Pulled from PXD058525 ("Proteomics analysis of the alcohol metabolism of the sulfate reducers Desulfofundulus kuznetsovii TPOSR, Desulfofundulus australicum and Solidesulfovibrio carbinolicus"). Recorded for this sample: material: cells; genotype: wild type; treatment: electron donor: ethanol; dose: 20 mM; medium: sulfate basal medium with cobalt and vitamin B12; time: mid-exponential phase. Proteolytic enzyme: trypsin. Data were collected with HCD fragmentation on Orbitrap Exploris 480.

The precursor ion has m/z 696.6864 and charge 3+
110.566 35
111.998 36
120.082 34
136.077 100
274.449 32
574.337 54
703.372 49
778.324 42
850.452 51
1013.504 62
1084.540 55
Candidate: YDDVVGEILAYFEQGLTR
Certainty: 0.90
Modified residues: none
Calculated monoisotopic mass: 2087.0211 Da
Explained intensity: 62%
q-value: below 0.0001
Measured neutral mass: 2087.037 Da
Matched peaks: 703.372 is y6, 1013.504 is y8, 1084.540 is y9, 778.324 is b7, 120.082 is F immonium, 136.077 is Y immonium